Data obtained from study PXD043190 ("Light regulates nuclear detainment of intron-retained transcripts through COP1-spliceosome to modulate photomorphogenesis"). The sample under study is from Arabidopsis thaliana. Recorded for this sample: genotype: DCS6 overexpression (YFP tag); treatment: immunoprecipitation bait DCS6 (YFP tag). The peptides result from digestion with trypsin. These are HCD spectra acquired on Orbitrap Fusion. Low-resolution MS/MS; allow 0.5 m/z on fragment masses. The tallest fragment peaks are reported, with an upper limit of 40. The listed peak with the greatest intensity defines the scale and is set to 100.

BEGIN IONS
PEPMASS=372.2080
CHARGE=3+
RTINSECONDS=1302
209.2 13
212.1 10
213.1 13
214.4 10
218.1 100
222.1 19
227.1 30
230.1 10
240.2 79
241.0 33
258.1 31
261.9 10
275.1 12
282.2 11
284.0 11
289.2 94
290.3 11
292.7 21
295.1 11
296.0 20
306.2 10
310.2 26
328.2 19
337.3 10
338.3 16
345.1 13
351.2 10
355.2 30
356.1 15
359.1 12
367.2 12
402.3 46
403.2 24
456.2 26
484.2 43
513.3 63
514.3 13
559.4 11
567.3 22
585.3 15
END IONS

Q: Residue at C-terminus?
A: K (lysine).

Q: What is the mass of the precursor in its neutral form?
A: First m/z − 1.00728, then × 3: 1113.602 Da.

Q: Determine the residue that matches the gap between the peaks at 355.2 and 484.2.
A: Here the gap is 129.0, a match for glutamate (E) with its residue mass of 129.0.

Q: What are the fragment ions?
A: 218.1: y(2)+ +AK | 289.2: y(3)+ +A | 402.3: y(4)+ +L | 258.1: b(2)+ +KE | 355.2: b(3)+ +P | 484.2: b(4)+ +E | 585.3: b(5)+ +T | 240.2: b(2)-H2O+ | 567.3: b(5)-H2O+

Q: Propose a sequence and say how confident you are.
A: KEPETQLAAK
ID confidence: 0.99
Close rivals: none close

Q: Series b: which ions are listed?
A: b2, b3, b4 and b5.